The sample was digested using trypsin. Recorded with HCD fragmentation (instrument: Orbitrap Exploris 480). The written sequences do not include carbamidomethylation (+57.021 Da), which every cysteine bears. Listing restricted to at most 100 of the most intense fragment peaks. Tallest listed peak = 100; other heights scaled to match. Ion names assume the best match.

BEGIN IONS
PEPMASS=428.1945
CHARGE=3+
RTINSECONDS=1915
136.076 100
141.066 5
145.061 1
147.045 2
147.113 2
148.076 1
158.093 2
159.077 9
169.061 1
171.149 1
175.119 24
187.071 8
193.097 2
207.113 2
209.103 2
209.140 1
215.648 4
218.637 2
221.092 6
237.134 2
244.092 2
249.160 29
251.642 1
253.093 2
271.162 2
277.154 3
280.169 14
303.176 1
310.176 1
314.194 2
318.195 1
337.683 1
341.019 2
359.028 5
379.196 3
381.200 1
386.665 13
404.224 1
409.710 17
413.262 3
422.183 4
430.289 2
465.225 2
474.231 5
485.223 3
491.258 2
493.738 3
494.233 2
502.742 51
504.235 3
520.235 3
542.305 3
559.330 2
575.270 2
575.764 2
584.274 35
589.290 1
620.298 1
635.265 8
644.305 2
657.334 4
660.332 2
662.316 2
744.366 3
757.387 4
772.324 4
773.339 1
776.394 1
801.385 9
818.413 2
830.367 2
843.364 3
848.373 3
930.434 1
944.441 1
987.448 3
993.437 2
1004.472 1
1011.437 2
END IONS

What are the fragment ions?
imm. Y (136.076) | y1-NH3 (158.093) | y1 (175.119) | AH internal (209.103) | a2 (249.160) | HD internal (253.093) | b2 (277.154) | y6^2 (386.665) | y7^2 (422.183) | y4 (520.235) | y5 (635.265) | y6 (772.324) | y7 (843.364) | b8 (993.437)

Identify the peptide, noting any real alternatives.
* YIYAHDETDR (confidence 99%)
Another precursor seems to contribute: IYGEGSDEVRR/3 at m/z 427.55, with y3 (430.289) | y4 (559.330) | y7 (818.413) | y9 (1004.472)